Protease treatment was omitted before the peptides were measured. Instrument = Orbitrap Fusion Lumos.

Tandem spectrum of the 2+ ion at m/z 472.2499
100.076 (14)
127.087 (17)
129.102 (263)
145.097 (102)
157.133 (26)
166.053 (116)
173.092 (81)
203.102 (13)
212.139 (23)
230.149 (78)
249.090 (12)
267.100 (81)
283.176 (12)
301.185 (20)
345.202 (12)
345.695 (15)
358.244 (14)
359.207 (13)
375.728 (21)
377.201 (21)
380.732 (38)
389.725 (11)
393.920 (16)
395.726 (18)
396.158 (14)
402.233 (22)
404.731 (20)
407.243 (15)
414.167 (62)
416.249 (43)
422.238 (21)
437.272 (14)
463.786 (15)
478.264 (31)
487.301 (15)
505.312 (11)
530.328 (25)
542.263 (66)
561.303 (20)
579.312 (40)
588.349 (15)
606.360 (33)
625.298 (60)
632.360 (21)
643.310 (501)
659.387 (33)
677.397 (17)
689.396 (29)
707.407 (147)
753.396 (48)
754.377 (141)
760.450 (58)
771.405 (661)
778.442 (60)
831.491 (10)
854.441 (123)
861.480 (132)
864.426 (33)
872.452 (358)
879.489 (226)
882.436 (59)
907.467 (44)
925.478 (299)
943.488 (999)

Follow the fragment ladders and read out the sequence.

Since the precursor at m/z 472.2499 has charge 2+, its neutral mass is 942.485 Da.

Reading the y ions from the C-terminus, with water plus a proton (19.018) as the start:
y1 166.053: +147.035 = M(+15.99)
y2 267.100: +101.047 = T
y3 414.167: +147.067 = F
y4 542.263: +128.096 = K
y5 643.310: +101.047 = T
y6 771.405: +128.095 = K
y7 872.452: +101.047 = T
What is left from the last y ion to MH+: 71.04 = A

b ladder (N-terminus first), start = proton (1.007):
b2 173.092: +172.085 = a gap that could be A + T
b3 301.185: +128.093 = K
b4 402.233: +101.048 = T
b5 530.328: +128.095 = K
b6 677.397: +147.069 = F
b7 778.442: +101.045 = T
The gap from the last b ion to the whole peptide (MH+, less water) is 147.04, which corresponds to M(+15.99)

ATKTKFTM[Oxidation] is the matched peptide, and its calculated mass is 942.484 Da.

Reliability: near certain
Peak annotations: 145.097 a2; 166.053 y1; 173.092 b2; 203.102 y2-CH4SO; 212.139 int TK-H2O; 230.149 int TK; 249.090 y2-H2O; 267.100 y2; 283.176 b3-H2O; 301.185 b3; 358.244 int KTK; 377.201 y6-H2O++; 389.725 b7++; 396.158 y3-H2O; 402.233 b4; 414.167 y3; 478.264 y4-CH4SO; 505.312 int KTKF; 530.328 b5; 542.263 y4; 579.312 y5-CH4SO; 625.298 y5-H2O; 643.310 y5; 659.387 b6-H2O; 677.397 b6; 707.407 y6-CH4SO; 753.396 y6-H2O; 754.377 y6-NH3; 771.405 y6; 778.442 b7; 854.441 y7-H2O; 872.452 y7; 943.488 prec